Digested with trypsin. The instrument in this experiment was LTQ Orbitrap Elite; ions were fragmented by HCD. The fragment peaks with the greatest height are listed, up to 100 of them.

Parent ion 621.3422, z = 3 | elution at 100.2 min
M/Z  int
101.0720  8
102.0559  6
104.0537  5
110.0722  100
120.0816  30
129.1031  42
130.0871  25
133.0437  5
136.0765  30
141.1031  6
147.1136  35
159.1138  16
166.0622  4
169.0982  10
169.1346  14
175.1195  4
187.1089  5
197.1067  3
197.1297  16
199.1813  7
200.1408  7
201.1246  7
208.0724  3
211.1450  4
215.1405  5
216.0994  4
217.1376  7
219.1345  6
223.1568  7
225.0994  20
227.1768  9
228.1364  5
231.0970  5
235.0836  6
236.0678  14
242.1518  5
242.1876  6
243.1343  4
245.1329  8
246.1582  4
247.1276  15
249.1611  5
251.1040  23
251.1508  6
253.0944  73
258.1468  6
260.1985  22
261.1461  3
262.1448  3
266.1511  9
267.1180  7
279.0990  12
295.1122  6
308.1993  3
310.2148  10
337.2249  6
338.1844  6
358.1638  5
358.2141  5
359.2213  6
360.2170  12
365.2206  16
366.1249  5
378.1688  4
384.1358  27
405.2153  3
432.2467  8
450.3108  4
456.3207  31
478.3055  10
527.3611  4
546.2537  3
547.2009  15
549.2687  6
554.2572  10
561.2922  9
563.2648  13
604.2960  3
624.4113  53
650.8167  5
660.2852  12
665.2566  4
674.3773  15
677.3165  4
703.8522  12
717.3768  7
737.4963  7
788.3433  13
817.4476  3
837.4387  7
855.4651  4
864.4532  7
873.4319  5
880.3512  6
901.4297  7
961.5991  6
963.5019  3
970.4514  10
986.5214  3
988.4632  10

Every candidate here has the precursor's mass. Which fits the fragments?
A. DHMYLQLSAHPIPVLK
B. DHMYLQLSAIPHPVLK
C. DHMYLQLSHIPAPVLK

Candidate C: DHMYLQLSHIPAPVLK.

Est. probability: 99%
Identified fragments: 110.07 is Imm-H; 253.09 is b2+; 624.41 is y6+; 129.10 is y1-H2O+; 147.11 is y1+; 456.32 is y4+; 136.08 is Imm-Y; 384.14 is b3+; 130.09 is y1-NH3+; 260.20 is y2+; 225.10 is a2+; 197.13 is int PV; 365.22 is int PAPV; 547.20 is b4+; 169.13 is int PV-CO; 563.26 is b9++; 788.34 is b6+; 703.85 is b12++; 660.29 is b5+; 988.46 is b8+; 970.45 is b8-H2O+; 169.10 is int PA; 310.21 is int PVL; 554.26 is b9-H2O++; 478.31 is int PAPVL; 266.15 is int PAP; 101.07 is Imm-Q; 737.50 is y7+; 901.43 is b7+; 267.12 is int MY-CO; 201.12 is int LS; 223.16 is int HI-CO; 235.08 is b2-H2O+; 242.19 is y2-H2O+; 338.18 is int LSH; 295.11 is int MY; 141.10 is int PA-CO; 251.15 is int HI; 366.12 is b3-H2O+; 242.15 is int LQ; 873.43 is a7+; 104.05 is Imm-M; 211.15 is int IP; 527.36 is y5+; 405.22 is int YLQ